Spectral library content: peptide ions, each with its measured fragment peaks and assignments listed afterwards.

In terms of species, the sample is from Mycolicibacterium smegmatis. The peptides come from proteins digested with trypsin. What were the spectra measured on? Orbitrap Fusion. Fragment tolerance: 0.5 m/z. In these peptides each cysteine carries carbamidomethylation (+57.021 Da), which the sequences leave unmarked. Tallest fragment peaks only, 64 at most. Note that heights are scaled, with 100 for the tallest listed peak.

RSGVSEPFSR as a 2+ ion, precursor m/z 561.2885
552.76/100 [precursor-H2O++]
749.42/49
175.13/33 [y1]
583.36/22
136.13/22
965.57/22 [y9]
373.12/21
129.13/16 [a1]
555.47/15
227.07/15 [b2-NH3]
543.95/14
158.11/13 [y1-NH3]
345.20/12
157.13/12 [y1-H2O]
531.90/12
1062.55/12
966.54/12 [y9 isotope]
947.54/11 [b9]
244.20/11 [b2]
860.41/11 [b8]
522.38/10
747.28/9
199.09/8
919.45/8
746.51/8
546.45/8
245.21/8
356.15/7
948.42/7
327.05/7
474.33/7
750.44/7
130.14/7
453.91/7
346.63/6
147.10/6
496.28/6
497.67/6
878.37/6
262.24/6 [y2]
374.22/6
429.49/6
359.21/6
159.13/6
904.47/6
732.47/5
487.24/5 [b5]
242.14/5
737.37/5
342.17/5
404.86/5
473.13/5
313.47/5
183.07/5
140.06/5
672.35/5
185.00/4
202.12/4
653.29/4
201.04/4
879.40/4
167.03/4
719.34/4
276.06/4
Assignment confidence: very high, 98%

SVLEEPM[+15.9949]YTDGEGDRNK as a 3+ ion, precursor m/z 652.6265
159.06/100 [a2]
700.12/71 [y12++]
668.09/44
187.14/36 [b2]
215.18/26
627.27/26
700.92/25
775.31/24 [y7]
723.57/23
201.03/21
991.52/21 [y9]
175.13/18
691.70/17
243.10/17
129.23/16
272.10/16
1154.47/15 [y10]
356.15/14
890.41/14 [y8]
245.11/13
622.51/12
609.43/12
786.85/12
160.02/12
619.46/12
261.23/11 [y2]
604.65/11
891.37/11
590.40/11
690.67/11
131.07/11 [y2++]
408.05/11
136.11/10 [Imm-Y]
491.05/10
732.34/10
358.78/9
1155.52/9 [y10 isotope]
776.36/9 [y7 isotope]
999.44/9
185.18/9
1086.53/9
589.42/9 [y5]
1000.66/9
217.19/9
819.04/9
546.85/8
181.06/8
787.99/8
786.06/8
153.10/8
829.41/8
147.11/8 [y1]
241.13/8
842.39/8
416.17/8
417.24/7
481.26/7
191.05/7
270.27/7
560.44/7
355.16/7
538.69/7
403.03/7
372.14/7
Assignment confidence: very high, 99%

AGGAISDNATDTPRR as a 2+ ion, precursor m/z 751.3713
465.85/100 [y8++]
529.32/81 [y4]
175.12/61 [y1]
257.10/57 [b4]
742.66/57 [precursor-H2O++]
229.19/30 [a4]
729.44/29
719.90/23
1115.51/23 [y10-NH3]
342.20/22 [a5]
687.50/21 [y13++]
186.10/20 [b3]
973.35/17 [b11]
373.15/17
530.29/15 [y4 isotope]
566.82/15 [y10++]
370.19/14 [b5]
743.80/13
1345.75/13
265.25/13
512.32/13 [y4-NH3]
457.04/12
623.76/11 [y11++]
572.27/11 [b7]
1028.55/11 [y9-NH3]
271.12/11
411.29/10 [y3-NH3]
443.93/9
157.10/9 [y1-H2O]
514.39/9 [y9-H2O++]
1132.53/9 [y10]
627.45/9
485.22/8
799.46/8 [y7-NH3]
355.15/8
243.27/8
428.38/8 [y3]
511.24/8 [y4-H2O]
1328.66/8
388.22/8
930.50/8 [y8]
884.77/7
326.18/7
655.70/6
1071.42/6
129.08/6 [b2]
1098.50/6
629.19/6
1327.66/6 [b14]
325.12/6
1072.57/6
185.19/6
1088.48/6
1116.60/6 [y10-NH3 isotope]
958.50/6
299.21/6
974.55/5 [b11 isotope]
1125.56/5
931.31/5 [y8 isotope]
556.25/5
230.22/5
913.48/4 [y8-NH3]
816.39/4 [y7]
254.24/4
Assignment confidence: very high, 99%

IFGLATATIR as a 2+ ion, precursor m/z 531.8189
802.47/100 [y8]
233.15/59 [a2]
632.36/41 [y6]
949.58/30 [y9]
803.47/25 [y8 isotope]
175.07/24 [y1]
735.57/24
318.08/23 [b3]
261.13/21 [b2]
130.00/19
389.31/18 [y3]
561.21/18 [y5]
159.02/17
129.13/17
408.91/16
460.29/16 [y4]
201.17/15
347.11/14
258.08/14
806.39/13
120.21/13 [Imm-F]
588.43/13
131.12/12
143.17/11
745.51/11 [y7]
950.65/11 [y9 isotope]
242.17/11
633.21/11 [y6 isotope]
187.11/11
234.20/10
157.05/9 [y1-H2O]
213.05/9
905.42/8
403.46/8
706.27/8
329.13/8
429.69/7
170.02/7
430.31/7
288.17/7 [y2]
717.44/7
614.32/7 [y6-H2O]
559.44/7
784.49/7 [y8-H2O]
199.09/6
171.15/6
474.36/6 [a5]
300.09/6 [b3-H2O]
730.33/6
432.45/6
173.17/6
205.14/6
402.33/6
327.21/5
785.23/5
212.20/5
344.21/5
705.36/4
147.06/4
183.09/4
215.03/4
491.37/4
690.85/4
231.16/4
Assignment confidence: very high, 99%

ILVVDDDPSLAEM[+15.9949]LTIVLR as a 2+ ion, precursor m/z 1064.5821
227.17/100 [b2]
199.12/56 [a2]
326.19/42 [b3]
1358.77/36 [y12]
1294.74/36
175.10/26 [y1]
387.29/25 [y3]
213.12/21
445.17/19
171.17/18
997.46/17
390.22/17
1295.73/17
228.10/15
288.19/15 [y2]
277.13/14
185.05/14
429.13/13
926.58/13
1061.60/13 [y9]
136.17/12
1234.59/12
797.38/11
1233.62/11
312.15/11
281.29/11
298.14/10 [a3]
342.21/10
314.15/10
355.24/10
1230.69/10
200.29/10
601.45/10 [y5]
990.53/10 [y8]
574.29/9
1359.70/9 [y12 isotope]
397.23/9 [a4]
500.36/9 [y4]
544.18/9
413.20/9
679.76/9
540.32/8 [b5]
201.22/8
542.32/8
861.43/8 [y7]
714.34/8 [y6]
687.46/8
472.12/8
1174.66/8 [y10]
427.19/8
927.62/8
503.22/8
588.30/7 [y10++]
525.25/7
459.10/7
642.94/7
800.35/7
129.06/7
197.15/7
169.11/7
1087.88/7
606.25/7
817.88/7
753.57/7
Assignment confidence: very high, 99%